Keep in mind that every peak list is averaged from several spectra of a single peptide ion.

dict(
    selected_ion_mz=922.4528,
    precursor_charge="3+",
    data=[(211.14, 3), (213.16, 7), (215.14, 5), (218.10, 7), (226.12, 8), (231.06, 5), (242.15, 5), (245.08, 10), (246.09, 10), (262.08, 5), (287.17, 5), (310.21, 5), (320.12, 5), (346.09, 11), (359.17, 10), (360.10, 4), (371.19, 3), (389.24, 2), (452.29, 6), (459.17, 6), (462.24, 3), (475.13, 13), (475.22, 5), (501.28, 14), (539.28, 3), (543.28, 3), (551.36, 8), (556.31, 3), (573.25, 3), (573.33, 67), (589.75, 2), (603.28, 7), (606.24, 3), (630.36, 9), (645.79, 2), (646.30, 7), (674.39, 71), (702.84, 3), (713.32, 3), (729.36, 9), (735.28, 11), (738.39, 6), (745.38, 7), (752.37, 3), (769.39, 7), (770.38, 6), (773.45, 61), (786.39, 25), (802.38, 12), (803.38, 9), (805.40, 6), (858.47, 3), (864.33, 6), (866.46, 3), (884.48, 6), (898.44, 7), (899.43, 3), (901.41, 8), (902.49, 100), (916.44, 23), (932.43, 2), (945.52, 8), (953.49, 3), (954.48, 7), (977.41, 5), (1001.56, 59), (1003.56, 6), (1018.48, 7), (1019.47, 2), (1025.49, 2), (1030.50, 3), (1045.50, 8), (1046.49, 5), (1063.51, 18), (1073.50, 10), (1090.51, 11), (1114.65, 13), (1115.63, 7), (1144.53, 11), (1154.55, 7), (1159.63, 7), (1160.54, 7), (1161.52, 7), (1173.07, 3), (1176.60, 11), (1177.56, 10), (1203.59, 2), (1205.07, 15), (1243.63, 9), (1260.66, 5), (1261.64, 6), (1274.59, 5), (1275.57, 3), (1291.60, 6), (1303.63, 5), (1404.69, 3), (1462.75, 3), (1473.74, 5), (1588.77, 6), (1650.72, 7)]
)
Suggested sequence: MTLEQALEF(+0.98)IDDDELVEVTPTSIR (very strong)
Molecular formula: C120H193N27O45S; Matched intensity: 56%; Backbone bonds with an ion: 11 of 23; From protein: Large ribosomal subunit assembly factor BipA (bipA, P0DTT0); Protein's organism: Escherichia coli; Order not shown by the fragments: M1-E4, A6-E8, F9-I10, D12-E14, P20-R24
Peaks accounted for: 573.33 is y5; 287.17 is y5++; 674.39 is y6; 773.45 is y7; 902.49 is y8; 1001.56 is y9; 501.28 is y9++; 1114.65 is y10; 1473.74 is y13; 1588.77 is y14; 475.22 is b4; 603.28 is b5; 916.44 is b8; 556.31 is y5-NH3; 884.48 is y8-H2O; 769.39 is b7-H2O; 770.38 is b7-NH3; 898.44 is b8-H2O; 1160.54 is b10-NH3; 1274.59 is b11-H2O; 1275.57 is b11-NH3; 213.16 is int(LV); 215.14 is int(TL); 231.06 is int(DD); 245.08 is int(DE); 346.09 is int(DDD); 360.10 is int(DDE); 371.19 is int(LEQ); 459.17 is int(IDDD); 475.13 is int(DDDE); 899.43 is b8-H2O isotope

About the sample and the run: organism=Escherichia coli. These are HCD spectra.